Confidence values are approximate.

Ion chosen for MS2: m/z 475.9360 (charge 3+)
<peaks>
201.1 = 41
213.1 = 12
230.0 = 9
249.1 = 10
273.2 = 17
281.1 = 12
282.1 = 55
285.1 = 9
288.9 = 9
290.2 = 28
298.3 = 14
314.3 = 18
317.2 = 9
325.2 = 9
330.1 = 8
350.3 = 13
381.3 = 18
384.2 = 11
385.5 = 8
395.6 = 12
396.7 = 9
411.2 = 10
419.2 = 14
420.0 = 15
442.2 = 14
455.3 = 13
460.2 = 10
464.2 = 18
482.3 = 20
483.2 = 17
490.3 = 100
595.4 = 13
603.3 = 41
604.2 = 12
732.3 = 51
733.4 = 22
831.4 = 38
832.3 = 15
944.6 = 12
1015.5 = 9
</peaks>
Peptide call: SLLPAIVELAEDR
Estimated confidence: high, 99%
Formula: C63H108N16O21
Theoretical neutral mass: 1424.7875 Da
Explained intensity: 59%
Bonds covered: 10 of 12
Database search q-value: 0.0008
Measured neutral mass: 1424.786 Da
Termini: one end was not made by the enzyme
Interpreted peaks: 290.2 -> y2, 419.2 -> y3, 490.3 -> y4, 603.3 -> y5, 732.3 -> y6, 831.4 -> y7, 944.6 -> y8, 1015.5 -> y9, 201.1 -> b2, 314.3 -> b3, 411.2 -> b4, 482.3 -> b5, 595.4 -> b6, 298.3 -> b6++, 604.2 -> y5 isotope, 733.4 -> y6 isotope, 832.3 -> y7 isotope

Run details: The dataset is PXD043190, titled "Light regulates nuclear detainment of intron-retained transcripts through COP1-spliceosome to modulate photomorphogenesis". Derived from Arabidopsis thaliana. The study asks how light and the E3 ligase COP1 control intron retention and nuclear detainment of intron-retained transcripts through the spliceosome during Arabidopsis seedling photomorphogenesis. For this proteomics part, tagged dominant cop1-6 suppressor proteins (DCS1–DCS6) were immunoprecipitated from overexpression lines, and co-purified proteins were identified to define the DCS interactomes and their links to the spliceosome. Sample conditions: genotype: DCS5 overexpression (YFP tag); treatment: immunoprecipitation bait DCS5 (YFP tag). The digestion used trypsin. Instrument: Orbitrap Fusion; fragmentation: HCD. MS2 resolution: low (0.5 m/z tolerance).